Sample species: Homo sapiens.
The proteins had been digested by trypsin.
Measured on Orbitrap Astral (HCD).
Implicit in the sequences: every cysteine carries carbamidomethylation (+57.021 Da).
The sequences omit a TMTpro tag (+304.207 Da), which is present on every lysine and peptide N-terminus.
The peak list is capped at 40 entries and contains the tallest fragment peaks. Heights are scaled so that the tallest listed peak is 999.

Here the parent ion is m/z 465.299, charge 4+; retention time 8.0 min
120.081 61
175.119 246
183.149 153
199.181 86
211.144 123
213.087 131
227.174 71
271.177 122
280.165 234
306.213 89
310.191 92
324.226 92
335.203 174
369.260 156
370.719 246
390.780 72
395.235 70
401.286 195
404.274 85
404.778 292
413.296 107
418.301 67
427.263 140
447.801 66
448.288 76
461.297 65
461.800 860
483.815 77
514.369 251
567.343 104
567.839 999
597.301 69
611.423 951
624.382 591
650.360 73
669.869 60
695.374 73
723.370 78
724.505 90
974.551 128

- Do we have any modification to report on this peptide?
  No modifications to list.

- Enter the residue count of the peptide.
  The peptide has 11 residues.

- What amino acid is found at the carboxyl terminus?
  Arginine, written R.

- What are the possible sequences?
  KANPDLPILIR (firm, 99%)

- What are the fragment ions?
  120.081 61 none
175.119 246 y1+
183.149 153 internal-LP-CO
199.181 86 internal-IL-CO
211.144 123 internal-LP
213.087 131 internal-PD
227.174 71 internal-IL
271.177 122 y2-NH3+
280.165 234 none
306.213 89 y5++
310.191 92 none
324.226 92 internal-LPI
335.203 174 none
369.260 156 b1++
370.719 246 none
390.780 72 none
395.235 70 none
401.286 195 y3+
404.274 85 none
404.778 292 b2++
413.296 107 none
418.301 67 none
427.263 140 none
447.801 66 none
448.288 76 none
461.297 65 none
461.800 860 b3++
483.815 77 none
514.369 251 y4+
567.343 104 none
567.839 999 b5++
597.301 69 none
611.423 951 y5+
624.382 591 b6++
650.360 73 none
669.869 60 none
695.374 73 none
723.370 78 none
724.505 90 y6+
974.551 128 none

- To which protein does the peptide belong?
  NADH dehydrogenase [ubiquinone] 1 alpha subcomplex subunit 2 (NDUFA2, O43678), residues 46 to 56.

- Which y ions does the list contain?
  y1, y3, y4, y5 and y6.

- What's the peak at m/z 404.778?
  At m/z 404.778 the ion is b2++, which denotes the first 2 residues (KA), charge 2+.

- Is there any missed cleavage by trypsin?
  No cut occurred after K1, so the count is 1.